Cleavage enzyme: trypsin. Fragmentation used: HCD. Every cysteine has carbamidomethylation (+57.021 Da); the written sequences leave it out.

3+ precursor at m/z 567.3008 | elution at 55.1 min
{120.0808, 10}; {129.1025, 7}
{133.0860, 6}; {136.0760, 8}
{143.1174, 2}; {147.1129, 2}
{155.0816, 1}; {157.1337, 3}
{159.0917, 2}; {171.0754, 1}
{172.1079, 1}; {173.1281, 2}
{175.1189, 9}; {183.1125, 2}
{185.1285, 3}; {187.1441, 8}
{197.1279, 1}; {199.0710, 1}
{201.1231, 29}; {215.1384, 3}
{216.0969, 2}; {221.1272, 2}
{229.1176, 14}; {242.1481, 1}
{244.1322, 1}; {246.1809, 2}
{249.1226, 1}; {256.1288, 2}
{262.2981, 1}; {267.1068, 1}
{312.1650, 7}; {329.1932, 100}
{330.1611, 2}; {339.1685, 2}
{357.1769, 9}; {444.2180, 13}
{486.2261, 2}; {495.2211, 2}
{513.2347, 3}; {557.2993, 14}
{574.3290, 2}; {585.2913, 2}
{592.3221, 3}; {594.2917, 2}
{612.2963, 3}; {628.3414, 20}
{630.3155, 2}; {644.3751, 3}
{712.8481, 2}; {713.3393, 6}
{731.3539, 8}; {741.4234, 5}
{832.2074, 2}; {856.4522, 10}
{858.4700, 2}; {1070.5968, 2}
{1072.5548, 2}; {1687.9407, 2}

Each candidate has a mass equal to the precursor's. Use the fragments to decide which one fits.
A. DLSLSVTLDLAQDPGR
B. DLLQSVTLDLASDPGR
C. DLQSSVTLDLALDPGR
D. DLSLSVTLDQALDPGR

C. In terms of matched b and y ions, the counts are 4 for A, 5 for B, 13 for C and 7 for D.

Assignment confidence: very high
Peak annotations: internal-PG 155.0816, internal-LA-28 157.1337, y(1) 175.1189, internal-LA 185.1285, internal-TL-28 187.1441, internal-TL-18 197.1279, a(2) 201.1231, internal-TL 215.1384, internal-QS 216.0969, b(2) 229.1176, internal-LQ 242.1481, y(3)-17 312.1650, y(3) 329.1932, b(3)-18 339.1685, b(3) 357.1769, y(4) 444.2180, b(5)-18 513.2347, y(5) 557.2993, b(6)-18 612.2963, y(6) 628.3414, b(6) 630.3155, b(7)-18 713.3393, b(7) 731.3539, y(7) 741.4234, y(8) 856.4522, y(10) 1070.5968, b(10) 1072.5548